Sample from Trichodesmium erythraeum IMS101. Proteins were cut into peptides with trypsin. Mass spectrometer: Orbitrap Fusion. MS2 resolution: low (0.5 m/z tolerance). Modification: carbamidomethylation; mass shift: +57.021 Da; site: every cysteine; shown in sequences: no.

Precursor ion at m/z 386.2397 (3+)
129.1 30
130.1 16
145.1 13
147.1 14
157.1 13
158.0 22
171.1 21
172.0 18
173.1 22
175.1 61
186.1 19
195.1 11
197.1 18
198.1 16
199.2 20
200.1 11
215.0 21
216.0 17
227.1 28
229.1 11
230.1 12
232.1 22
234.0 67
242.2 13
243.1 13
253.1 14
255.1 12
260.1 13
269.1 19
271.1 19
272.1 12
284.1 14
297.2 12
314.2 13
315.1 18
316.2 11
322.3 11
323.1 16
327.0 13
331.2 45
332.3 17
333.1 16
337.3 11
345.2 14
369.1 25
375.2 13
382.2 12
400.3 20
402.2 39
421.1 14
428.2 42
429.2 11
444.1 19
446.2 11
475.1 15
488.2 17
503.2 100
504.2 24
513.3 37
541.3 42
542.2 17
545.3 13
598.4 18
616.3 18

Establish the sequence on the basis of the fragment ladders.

The precursor m/z of 386.2397 at charge 3+ translates to a neutral mass of 1155.697 Da.

For the y series, read from the C-terminus and start from water plus a proton (19.018):
y1 175.1: +156.1 = R
y2 232.1: +57.0 = G
y3 331.2: +99.1 = V
y4 402.2: +71.0 = A
y5 503.2: +101.0 = T
y6 616.3: +113.1 = L/I
What remains between the final y ion and the whole peptide (MH+)? 540.4 = a gap (residues unknown)

From a start of one proton (1.007), the b ions read from the N-terminal end:
b? 315.1: +314.1 = a gap consistent with K/Q + W
b? 428.2: +113.1 = L/I
b? 541.3: +113.1 = L/I

That gives {314.1}LLLTAVGR; these steps do not settle the rest. I and L are not distinguished.

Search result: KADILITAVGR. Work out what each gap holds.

KAD accounts for the 314.1 gap (calc. 314.159).
The peptide's calculated mass is 1155.698 Da.

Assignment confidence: confident
Ions assigned: 157.1 -> y1-H2O, 175.1 -> y1, 232.1 -> y2, 271.1 -> b5(2+), 297.2 -> b3-H2O, 314.2 -> y3-NH3, 315.1 -> b3, 331.2 -> y3, 402.2 -> y4, 428.2 -> b4, 429.2 -> b4+i, 503.2 -> y5, 504.2 -> y5+i, 541.3 -> b5, 542.2 -> b5+i, 616.3 -> y6